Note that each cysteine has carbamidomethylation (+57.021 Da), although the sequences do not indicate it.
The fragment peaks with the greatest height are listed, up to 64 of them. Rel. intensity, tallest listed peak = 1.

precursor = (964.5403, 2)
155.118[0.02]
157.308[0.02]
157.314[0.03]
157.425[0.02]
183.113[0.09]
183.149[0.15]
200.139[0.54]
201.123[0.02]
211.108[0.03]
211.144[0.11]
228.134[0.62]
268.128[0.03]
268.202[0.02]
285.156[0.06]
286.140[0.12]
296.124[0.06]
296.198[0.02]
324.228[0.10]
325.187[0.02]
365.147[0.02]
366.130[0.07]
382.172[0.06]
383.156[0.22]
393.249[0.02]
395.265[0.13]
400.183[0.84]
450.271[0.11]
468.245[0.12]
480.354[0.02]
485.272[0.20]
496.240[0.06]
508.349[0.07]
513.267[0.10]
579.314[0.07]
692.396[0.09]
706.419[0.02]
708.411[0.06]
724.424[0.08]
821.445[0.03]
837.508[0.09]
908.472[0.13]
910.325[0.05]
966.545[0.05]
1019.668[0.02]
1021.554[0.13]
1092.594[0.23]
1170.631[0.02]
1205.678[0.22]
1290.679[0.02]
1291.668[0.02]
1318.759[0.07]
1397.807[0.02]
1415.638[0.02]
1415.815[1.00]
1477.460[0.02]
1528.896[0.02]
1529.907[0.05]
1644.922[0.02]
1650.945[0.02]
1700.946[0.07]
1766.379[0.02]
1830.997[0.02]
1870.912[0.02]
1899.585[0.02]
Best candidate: NLGDIPILALSELEGFVK (confidence 99%)
Modified residues: none; Elemental formula: C89H146N20O27; Precursor error: -0.3 ppm; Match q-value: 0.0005; Protein's organism: Coprothermobacter proteolyticus; Neutral mass: 1927.066 Da; Order taken from the database: N1-L2, F16-K18
Ion assignments:
183.11 int LS-H2O
183.15 int IP-CO
200.14 a2
201.12 int LS
211.11 b2-NH3
211.14 int IP
228.13 b2
268.13 b3-NH3
285.16 b3
286.14 int LGD
324.23 int IPI
382.17 b4-H2O
383.16 b4-NH3
393.25 y3
395.27 int PILA
400.18 b4
450.27 y4
485.27 a5
496.24 b5-NH3
508.35 int PILAL
513.27 b5
579.31 y5
692.40 y6
708.41 y13++
821.45 y7
908.47 y8
1021.55 y9
1092.59 y10
1205.68 y11
1318.76 y12
1397.81 y13-H2O
1415.82 y13
1528.90 y14
1700.95 y16

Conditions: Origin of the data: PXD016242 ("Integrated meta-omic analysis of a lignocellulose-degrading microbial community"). Sample details: organism: SEM1b microbial consortium (Ruminiclostridium thermocellum, Coprothermobacter proteolyticus, Methanothermobacter thermautotrophicus and others); material: cells from culture; medium: spruce cellulose medium; time: 13 h. Protease for the digest: trypsin. Note that the data were acquired on Q Exactive with HCD fragmentation.